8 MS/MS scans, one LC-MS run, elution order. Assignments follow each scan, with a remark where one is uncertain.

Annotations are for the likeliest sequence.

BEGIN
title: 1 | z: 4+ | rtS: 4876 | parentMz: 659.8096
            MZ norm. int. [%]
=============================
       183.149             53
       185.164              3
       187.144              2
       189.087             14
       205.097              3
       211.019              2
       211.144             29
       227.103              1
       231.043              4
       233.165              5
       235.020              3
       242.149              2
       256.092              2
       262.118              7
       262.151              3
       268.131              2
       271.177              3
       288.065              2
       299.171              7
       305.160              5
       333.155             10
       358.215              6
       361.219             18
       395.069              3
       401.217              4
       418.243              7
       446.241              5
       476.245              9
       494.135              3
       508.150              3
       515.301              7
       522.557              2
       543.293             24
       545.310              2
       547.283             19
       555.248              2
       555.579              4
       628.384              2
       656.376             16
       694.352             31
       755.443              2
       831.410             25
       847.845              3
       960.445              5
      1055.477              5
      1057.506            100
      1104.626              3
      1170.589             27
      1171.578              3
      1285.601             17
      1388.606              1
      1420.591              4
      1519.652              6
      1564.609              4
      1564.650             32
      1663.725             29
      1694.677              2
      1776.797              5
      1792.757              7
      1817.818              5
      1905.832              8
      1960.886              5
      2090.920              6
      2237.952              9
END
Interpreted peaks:
| m/z | ion |
|---|---|
| 262.151 | y2 |
| 361.219 | y3 |
| 476.245 | y4 |
| 547.283 | y5 |
| 694.352 | y6 |
| 831.410 | y7 |
| 960.445 | y8 |
| 1057.506 | y9 |
| 1170.589 | y10 |
| 1285.601 | y11 |
| 1792.757 | y13 |
| 1905.832 | y14 |
| 2090.920 | y17 |
| 189.087 | b2 |
| 268.131 | b3-H2O |
| 183.149 | internal-PL-CO |
| 205.097 | internal-FG |
| 211.144 | internal-PL |
| 227.103 | internal-PE |
| 242.149 | internal-GAI |
| 262.118 | internal-FGG |
| 299.171 | internal-GGAI |
| 333.155 | internal-FGGA |
| 358.215 | internal-PLF |
| 508.150 | internal-VC[Glutathione] |
| 543.293 | internal-PLFGGA |
Putative IDs:
1. STPLFGGAIVC[Glutathione]DLPEHFADVSR	probable, 85%
Theoretical neutral mass: 2635.2047 Da
Protein: Ran guanine nucleotide release factor (SMACR_05916, A0A8S8ZTW3)
Protein positions: 6-27
Measured neutral mass: 2635.209 Da
Order not shown by the fragments: S1-T2, P3-F5, G6-A8, V10-C11, S21-R22

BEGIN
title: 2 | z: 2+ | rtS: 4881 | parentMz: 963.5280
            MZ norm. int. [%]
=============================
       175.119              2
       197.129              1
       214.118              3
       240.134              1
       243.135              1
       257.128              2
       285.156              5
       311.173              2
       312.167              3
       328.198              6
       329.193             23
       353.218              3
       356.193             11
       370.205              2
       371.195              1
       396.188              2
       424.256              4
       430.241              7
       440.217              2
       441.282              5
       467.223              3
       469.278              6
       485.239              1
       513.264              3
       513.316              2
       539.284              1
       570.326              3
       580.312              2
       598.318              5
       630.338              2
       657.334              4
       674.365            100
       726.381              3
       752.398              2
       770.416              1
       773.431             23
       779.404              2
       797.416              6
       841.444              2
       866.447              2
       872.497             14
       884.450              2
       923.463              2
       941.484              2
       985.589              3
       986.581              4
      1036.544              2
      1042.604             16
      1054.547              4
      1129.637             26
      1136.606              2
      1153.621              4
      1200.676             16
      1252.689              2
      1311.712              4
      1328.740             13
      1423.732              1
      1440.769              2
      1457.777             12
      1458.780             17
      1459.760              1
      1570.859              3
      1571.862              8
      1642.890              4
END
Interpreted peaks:
| m/z | ion |
|---|---|
| 175.119 | y1 |
| 329.193 | y3 |
| 430.241 | y4 |
| 674.365 | y6 |
| 773.431 | y7 |
| 872.497 | y8 |
| 985.589 | y9 |
| 1042.604 | y10 |
| 1129.637 | y11 |
| 1200.676 | y12 |
| 1328.740 | y13 |
| 1457.777 | y14 |
| 1570.859 | y15 |
| 214.118 | b3 |
| 285.156 | b4 |
| 356.193 | b5 |
| 469.278 | b6 |
| 598.318 | b7 |
| 726.381 | b8 |
| 797.416 | b9 |
| 884.450 | b10 |
| 1054.547 | b12 |
| 1153.621 | b13 |
| 1252.689 | b14 |
| 312.167 | y3-NH3 |
| 657.334 | y6-NH3 |
| 1311.712 | y13-NH3 |
| 580.312 | b7-H2O |
| 779.404 | b9-H2O |
| 923.463 | b11-H2O |
| 1036.544 | b12-H2O |
| 1136.606 | b13-NH3 |
| 328.198 | a5 |
| 441.282 | a6 |
| 570.326 | a7 |
| 197.129 | internal-VP |
| 243.135 | internal-LE |
| 371.195 | internal-LEQ |
| 1458.780 | y14 isotope |
Putative IDs:
1. GGVAALEQASGLVVPFTPGR	confident, 99%
Theoretical neutral mass: 1925.0371 Da
Protein: Catalase-peroxidase (katG, A0A8S8ZXI8)
Protein positions: 516-535
Measured neutral mass: 1925.041 Da
Specificity: one end was not made by the enzyme
Order not shown by the fragments: G1-V3, P15-F16, P18-G19

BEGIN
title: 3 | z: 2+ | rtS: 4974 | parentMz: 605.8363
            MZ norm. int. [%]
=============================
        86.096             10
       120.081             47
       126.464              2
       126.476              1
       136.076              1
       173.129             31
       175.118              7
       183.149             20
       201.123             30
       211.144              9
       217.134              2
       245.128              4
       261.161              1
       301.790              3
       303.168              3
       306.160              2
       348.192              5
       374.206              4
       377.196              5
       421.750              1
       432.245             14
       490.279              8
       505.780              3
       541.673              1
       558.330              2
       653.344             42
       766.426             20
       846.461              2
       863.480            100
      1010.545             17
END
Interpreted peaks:
| m/z | ion |
|---|---|
| 175.118 | y1 |
| 306.160 | y2 |
| 377.196 | y3 |
| 490.279 | y4 |
| 653.344 | y5 |
| 766.426 | y6 |
| 863.480 | y7 |
| 432.245 | y7^2 |
| 1010.545 | y8 |
| 505.780 | y8^2 |
| 201.123 | b2 |
| 348.192 | b3 |
| 558.330 | b5 |
| 846.461 | y7-NH3 |
| 173.129 | a2 |
| 183.149 | internal-PI-CO |
| 211.144 | internal-PI |
| 217.134 | internal-FP-CO |
| 245.128 | internal-FP |
| 261.161 | internal-LF |
| 374.206 | internal-PIY |
| 86.096 | imm L/I |
| 120.081 | imm F |
| 136.076 | imm Y |
Putative IDs:
1. SLFPIYLAMR	confident, 99%
Theoretical neutral mass: 1209.6580 Da
Protein: NEDD8-activating enzyme E1 regulatory subunit (SMACR_03792, A0A8S9A5Z7)
Protein positions: 440-449
Measured neutral mass: 1209.658 Da
Specificity: one end was not made by the enzyme
Order not shown by the fragments: S1-L2

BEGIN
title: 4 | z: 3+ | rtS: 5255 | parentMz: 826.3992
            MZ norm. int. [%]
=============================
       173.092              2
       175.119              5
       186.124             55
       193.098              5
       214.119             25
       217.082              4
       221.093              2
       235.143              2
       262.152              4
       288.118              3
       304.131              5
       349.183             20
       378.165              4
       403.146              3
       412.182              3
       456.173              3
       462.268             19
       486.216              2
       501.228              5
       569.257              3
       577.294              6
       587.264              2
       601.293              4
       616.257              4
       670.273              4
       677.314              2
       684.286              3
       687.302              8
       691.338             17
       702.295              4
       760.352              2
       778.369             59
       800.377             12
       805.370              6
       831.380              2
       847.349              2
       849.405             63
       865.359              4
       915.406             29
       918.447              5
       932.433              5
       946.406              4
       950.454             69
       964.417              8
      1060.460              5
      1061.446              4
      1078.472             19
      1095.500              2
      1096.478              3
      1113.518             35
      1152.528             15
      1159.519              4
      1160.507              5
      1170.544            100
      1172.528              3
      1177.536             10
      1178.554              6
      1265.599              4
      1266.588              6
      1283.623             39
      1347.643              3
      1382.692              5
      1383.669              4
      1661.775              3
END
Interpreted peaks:
| m/z | ion |
|---|---|
| 175.119 | y1 |
| 262.152 | y2 |
| 349.183 | y3 |
| 462.268 | y4 |
| 577.294 | y5 |
| 691.338 | y6 |
| 778.369 | y7 |
| 849.405 | y8 |
| 950.454 | y9 |
| 1113.518 | y10 |
| 1170.544 | y11 |
| 1283.623 | y12 |
| 1382.692 | y13 |
| 214.119 | b2 |
| 501.228 | b5 |
| 760.352 | y7-H2O |
| 1095.500 | y10-H2O |
| 1152.528 | y11-H2O |
| 1266.588 | y12-NH3 |
| 412.182 | b4-H2O |
| 684.286 | b7-NH3 |
| 186.124 | a2 |
| 173.092 | internal-TA |
| 193.098 | internal-GY-CO |
| 217.082 | internal-SE |
| 221.093 | internal-GY |
| 288.118 | internal-SEA |
| 378.165 | internal-DYV |
Putative IDs:
1. NVSEAEALDYVLGYTASNDISSR via the M+3 peak	confident, 99%
Theoretical neutral mass: 2473.1609 Da
Protein: Fumarylacetoacetase-like C-terminal domain-containing protein (SMACR_08492, A0A8S8ZVK8)
Protein positions: 53-75
Measured neutral mass: 2476.176 Da (M+3 peak)
Order not shown by the fragments: N1-V2, S3-A5, E6-Y10

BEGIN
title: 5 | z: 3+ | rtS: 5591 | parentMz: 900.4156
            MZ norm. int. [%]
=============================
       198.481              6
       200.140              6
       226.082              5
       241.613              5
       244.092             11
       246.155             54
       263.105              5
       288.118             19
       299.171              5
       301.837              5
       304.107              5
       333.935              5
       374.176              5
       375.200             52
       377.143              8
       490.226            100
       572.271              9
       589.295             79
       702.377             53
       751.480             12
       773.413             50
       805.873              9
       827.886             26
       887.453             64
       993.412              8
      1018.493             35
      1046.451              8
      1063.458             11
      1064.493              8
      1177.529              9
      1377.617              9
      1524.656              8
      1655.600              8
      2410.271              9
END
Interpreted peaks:
| m/z | ion |
|---|---|
| 246.155 | y2 |
| 375.200 | y3 |
| 490.226 | y4 |
| 589.295 | y5 |
| 702.377 | y6 |
| 773.413 | y7 |
| 887.453 | y8 |
| 1018.493 | y9 |
| 288.118 | b3 |
| 1063.458 | b10 |
| 572.271 | y5-NH3 |
| 1046.451 | b10-NH3 |
| 244.092 | internal-QD |
| 299.171 | internal-NAL |
| 377.143 | internal-FDN |
Putative IDs:
1. TGELNSFQDALFDNEMNALVN[Deamidated]EAR	probable, 90%
Theoretical neutral mass: 2698.2181 Da
Protein: leucine--tRNA ligase (SMACR_08166, A0A8S8ZKG9)
Protein positions: 828-851
Measured neutral mass: 2698.225 Da
Order not shown by the fragments: T1-E3, L4-A10, L11-E15, A23-R24

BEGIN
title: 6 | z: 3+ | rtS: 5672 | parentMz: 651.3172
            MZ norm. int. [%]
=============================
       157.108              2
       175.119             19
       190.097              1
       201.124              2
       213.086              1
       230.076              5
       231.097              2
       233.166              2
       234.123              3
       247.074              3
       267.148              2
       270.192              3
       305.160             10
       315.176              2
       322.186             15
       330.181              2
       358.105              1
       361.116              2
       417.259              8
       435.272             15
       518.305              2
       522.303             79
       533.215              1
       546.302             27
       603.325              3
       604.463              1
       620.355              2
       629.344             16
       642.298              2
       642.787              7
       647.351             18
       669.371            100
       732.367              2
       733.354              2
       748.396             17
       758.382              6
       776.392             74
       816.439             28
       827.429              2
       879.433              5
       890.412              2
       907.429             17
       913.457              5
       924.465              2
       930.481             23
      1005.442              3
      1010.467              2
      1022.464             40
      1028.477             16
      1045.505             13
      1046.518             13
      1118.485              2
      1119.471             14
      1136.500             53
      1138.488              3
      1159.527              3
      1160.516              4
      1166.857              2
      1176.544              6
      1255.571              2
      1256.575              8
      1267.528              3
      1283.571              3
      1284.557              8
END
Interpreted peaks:
| m/z | ion |
|---|---|
| 175.119 | y1 |
| 322.186 | y2 |
| 435.272 | y3 |
| 522.303 | y4 |
| 669.371 | y5 |
| 816.439 | y6 |
| 930.481 | y7 |
| 1045.505 | y8 |
| 1176.544 | y9 |
| 546.302 | b4 |
| 647.351 | b5 |
| 776.392 | b6 |
| 907.429 | b7 |
| 1022.464 | b8 |
| 1136.500 | b9 |
| 1283.571 | b10 |
| 157.108 | y1-H2O |
| 305.160 | y2-NH3 |
| 417.259 | y3-H2O |
| 913.457 | y7-NH3 |
| 1028.477 | y8-NH3 |
| 1159.527 | y9-NH3 |
| 758.382 | b6-H2O |
| 890.412 | b7-NH3 |
| 1005.442 | b8-NH3 |
| 1118.485 | b9-H2O |
| 1119.471 | b9-NH3 |
| 879.433 | a7 |
| 1255.571 | a10 |
| 201.124 | internal-SL |
| 213.086 | internal-ET-H2O |
| 230.076 | internal-DN |
| 231.097 | internal-ET |
| 247.074 | internal-MD |
| 361.116 | internal-MDN |
| 1046.518 | y8 isotope |
Putative IDs:
1. [Formyl]-KLFETEMDNFFSLFR	likely, 75%
2. KLFET[Formyl]EMDNFFSLFR	unlikely, 5%
The fragments leave the site open.
Measured neutral mass: 1950.930 Da

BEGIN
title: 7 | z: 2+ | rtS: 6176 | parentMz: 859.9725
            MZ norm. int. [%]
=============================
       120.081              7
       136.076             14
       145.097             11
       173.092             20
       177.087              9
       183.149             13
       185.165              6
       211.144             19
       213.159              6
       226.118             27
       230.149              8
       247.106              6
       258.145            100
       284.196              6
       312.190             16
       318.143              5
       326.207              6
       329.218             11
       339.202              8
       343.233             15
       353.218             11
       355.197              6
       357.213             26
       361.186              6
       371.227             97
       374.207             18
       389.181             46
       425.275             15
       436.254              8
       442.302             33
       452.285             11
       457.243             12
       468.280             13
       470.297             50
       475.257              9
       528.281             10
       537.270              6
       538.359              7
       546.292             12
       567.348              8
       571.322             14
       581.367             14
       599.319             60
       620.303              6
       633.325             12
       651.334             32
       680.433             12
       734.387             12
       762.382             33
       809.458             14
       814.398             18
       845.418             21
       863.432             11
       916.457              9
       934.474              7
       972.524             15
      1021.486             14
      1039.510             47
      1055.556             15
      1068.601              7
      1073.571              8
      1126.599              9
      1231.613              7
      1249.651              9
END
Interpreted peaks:
| m/z | ion |
|---|---|
| 177.087 | y2 |
| 651.334 | y6 |
| 814.398 | y7 |
| 1039.510 | y9 |
| 1249.651 | y11 |
| 258.145 | b3 |
| 371.227 | b4 |
| 470.297 | b5 |
| 567.348 | b6 |
| 680.433 | b7 |
| 1068.601 | b10 |
| 633.325 | y6-H2O |
| 353.218 | b4-H2O |
| 452.285 | b5-H2O |
| 230.149 | a3 |
| 343.233 | a4 |
| 442.302 | a5 |
| 145.097 | internal-TA-CO |
| 173.092 | internal-TA |
| 183.149 | internal-PI-CO |
| 185.165 | internal-LV-CO |
| 211.144 | internal-PI |
| 213.159 | internal-LV |
| 226.118 | internal-PQ |
| 284.196 | internal-GIL |
| 339.202 | internal-IPQ |
| 374.207 | internal-YPL |
| 389.181 | internal-PQY |
| 436.254 | internal-PIPQ |
| 475.257 | internal-PLYT |
| 537.270 | internal-YPLY |
| 546.292 | internal-PLYTA |
| 599.319 | internal-PIPQY |
| 762.382 | internal-PQYPLY |
| 136.076 | imm Y |
Putative IDs:
1. SGILVPIPQYPLYTAS	confident, 99%
Theoretical neutral mass: 1717.9291 Da
Protein: Glutamate pyruvate transaminase (SMACR_06144, A0A8S8ZJI5)
Protein positions: 170-185
Measured neutral mass: 1717.930 Da
Specificity: one end was not made by the enzyme
Order not shown by the fragments: S1-I3, P8-Q9, P11-T14, A15-S16

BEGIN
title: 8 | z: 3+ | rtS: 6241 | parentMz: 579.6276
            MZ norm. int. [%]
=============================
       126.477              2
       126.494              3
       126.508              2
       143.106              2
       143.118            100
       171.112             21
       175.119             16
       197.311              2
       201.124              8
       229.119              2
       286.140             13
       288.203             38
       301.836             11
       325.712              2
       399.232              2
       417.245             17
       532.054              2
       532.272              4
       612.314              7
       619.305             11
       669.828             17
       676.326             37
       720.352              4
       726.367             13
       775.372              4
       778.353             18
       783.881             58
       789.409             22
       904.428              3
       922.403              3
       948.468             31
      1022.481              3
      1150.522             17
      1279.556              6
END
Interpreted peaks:
| m/z | ion |
|---|---|
| 175.119 | y1 |
| 288.203 | y2 |
| 417.245 | y3 |
| 532.272 | y4 |
| 619.305 | y5 |
| 676.326 | y6 |
| 789.409 | y7 |
| 904.428 | y8 |
| 669.828 | y12^2 |
| 726.367 | y13^2 |
| 783.881 | y14^2 |
| 171.112 | b2 |
| 286.140 | b3 |
| 720.352 | b7 |
| 948.468 | b9 |
| 399.232 | y3-H2O |
| 775.372 | y14-NH3^2 |
| 143.118 | a2 |
| 201.124 | internal-ID-CO |
| 229.119 | internal-ID |
Putative IDs:
1. GIDLDALLDLGSDELR + a sodium ion in place of a proton (+21.982 Da) (site open)	probable, 90%
Protein: 40S ribosomal protein S15 (SMACR_00248, A0A8S9A7A4)
Protein positions: 26-41
Measured neutral mass: 1735.861 Da

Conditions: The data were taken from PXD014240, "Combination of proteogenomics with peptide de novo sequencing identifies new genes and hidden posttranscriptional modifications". organism=Sordaria macrospora. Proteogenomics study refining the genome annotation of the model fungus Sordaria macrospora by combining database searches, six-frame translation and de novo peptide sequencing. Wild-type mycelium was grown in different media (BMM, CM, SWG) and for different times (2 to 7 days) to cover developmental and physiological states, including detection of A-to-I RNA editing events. The peptides come from proteins digested with trypsin.